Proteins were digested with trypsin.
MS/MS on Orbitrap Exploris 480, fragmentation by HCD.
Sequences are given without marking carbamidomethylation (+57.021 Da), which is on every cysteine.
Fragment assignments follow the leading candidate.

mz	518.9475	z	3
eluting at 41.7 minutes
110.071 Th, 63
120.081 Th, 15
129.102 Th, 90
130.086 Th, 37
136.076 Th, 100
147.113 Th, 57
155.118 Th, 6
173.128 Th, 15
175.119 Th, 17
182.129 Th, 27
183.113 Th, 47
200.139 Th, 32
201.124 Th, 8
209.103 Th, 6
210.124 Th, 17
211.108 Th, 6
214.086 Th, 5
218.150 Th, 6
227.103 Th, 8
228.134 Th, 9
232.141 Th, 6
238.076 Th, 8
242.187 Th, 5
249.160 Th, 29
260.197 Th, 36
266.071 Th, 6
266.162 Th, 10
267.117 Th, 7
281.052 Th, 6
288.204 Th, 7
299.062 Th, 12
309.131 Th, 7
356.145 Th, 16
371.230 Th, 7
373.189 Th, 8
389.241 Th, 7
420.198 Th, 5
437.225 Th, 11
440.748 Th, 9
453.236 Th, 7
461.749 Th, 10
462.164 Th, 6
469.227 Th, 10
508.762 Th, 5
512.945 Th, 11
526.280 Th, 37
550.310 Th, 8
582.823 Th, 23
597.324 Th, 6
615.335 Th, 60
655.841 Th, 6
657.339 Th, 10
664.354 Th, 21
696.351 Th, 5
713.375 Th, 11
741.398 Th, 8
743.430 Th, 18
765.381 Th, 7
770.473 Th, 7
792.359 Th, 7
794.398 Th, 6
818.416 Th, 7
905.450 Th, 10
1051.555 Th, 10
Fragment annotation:
147.113 → y1+ +K
260.197 → y2+ +L
389.241 → y3+ +E
615.335 → y5+ +PE
743.430 → y6+ +K
440.748 → y7++ +H
1051.555 → y9+ +GN
526.280 → y9++
582.823 → y10++ +I
664.354 → y11++ +Y
228.134 → b2+ +QV
129.102 → y1-H2O+
130.086 → y1-NH3+
242.187 → y2-H2O+
371.230 → y3-H2O+
597.324 → y5-H2O+
655.841 → y11-NH3++
210.124 → b2-H2O+
211.108 → b2-NH3+
373.189 → b3-H2O+
657.339 → b6-H2O+
794.398 → b7-H2O+
461.749 → b8-H2O++
696.351 → b12-NH3++
200.139 → a2+
512.945 → parent-H2O+++
227.103 → internal PE
266.162 → internal HK
309.131 → internal GNH
356.145 → internal PEE
437.225 → internal GNHK
469.227 → internal PEEL
110.071 → Imm-H
136.076 → Imm-Y
Best match: QVYIGNHKPEELK (99%)
Modifications: none
Error: +0.3 ppm
Precursor neutral mass: 1553.821 Da
Peptide ends: one end was not made by the enzyme
Order taken from the database: Q1-V2, G5-N6, P9-E10